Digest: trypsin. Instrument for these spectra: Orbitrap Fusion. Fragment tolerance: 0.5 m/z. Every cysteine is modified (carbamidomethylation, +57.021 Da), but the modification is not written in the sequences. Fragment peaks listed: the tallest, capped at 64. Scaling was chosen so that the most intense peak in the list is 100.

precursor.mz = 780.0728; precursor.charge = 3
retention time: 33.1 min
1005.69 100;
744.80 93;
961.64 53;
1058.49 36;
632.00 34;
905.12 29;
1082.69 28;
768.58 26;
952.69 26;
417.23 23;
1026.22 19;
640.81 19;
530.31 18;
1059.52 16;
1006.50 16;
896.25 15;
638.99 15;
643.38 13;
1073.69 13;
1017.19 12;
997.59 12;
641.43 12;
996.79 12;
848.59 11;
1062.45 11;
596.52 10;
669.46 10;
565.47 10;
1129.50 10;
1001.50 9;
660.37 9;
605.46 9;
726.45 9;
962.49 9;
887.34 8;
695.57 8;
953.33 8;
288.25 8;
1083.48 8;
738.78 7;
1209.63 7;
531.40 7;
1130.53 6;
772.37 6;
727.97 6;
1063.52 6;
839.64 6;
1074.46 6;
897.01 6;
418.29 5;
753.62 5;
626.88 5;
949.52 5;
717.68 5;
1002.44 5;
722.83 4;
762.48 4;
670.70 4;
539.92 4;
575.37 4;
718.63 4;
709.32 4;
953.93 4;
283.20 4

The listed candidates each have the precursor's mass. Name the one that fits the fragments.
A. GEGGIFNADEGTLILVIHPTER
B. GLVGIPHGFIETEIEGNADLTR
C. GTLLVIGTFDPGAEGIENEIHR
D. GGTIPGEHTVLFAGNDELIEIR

Option D: GGTIPGEHTVLFAGNDELIEIR. Looking at matched b and y ions, we get 2 for A, 5 for B, 3 for C and 26 for D.

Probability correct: 0.99
Assignments: 288.25 = y2; 417.23 = y3; 530.31 = y4; 643.38 = y5; 772.37 = y6; 887.34 = y7; 1001.50 = y8; 1058.49 = y9; 1129.50 = y10; 565.47 = y10 2+; 638.99 = y11 2+; 695.57 = y12 2+; 744.80 = y13 2+; 1005.69 = y18 2+; 949.52 = b10; 1209.63 = b12; 605.46 = b12 2+; 640.81 = b13 2+; 669.46 = b14 2+; 726.45 = b15 2+; 848.59 = b17 2+; 905.12 = b18 2+; 961.64 = b19 2+; 1026.22 = b20 2+; 1082.69 = b21 2+; 596.52 = b12-H2O 2+; 632.00 = b13-H2O 2+; 660.37 = b14-H2O 2+; 952.69 = b19-H2O 2+; 1017.19 = b20-H2O 2+; 1073.69 = b21-H2O 2+; 1062.45 = b11 or y19 2+; 418.29 = y3 iso1; 531.40 = y4 iso1; 1002.44 = y8 iso1; 1059.52 = y9 iso1; 1130.53 = y10 iso1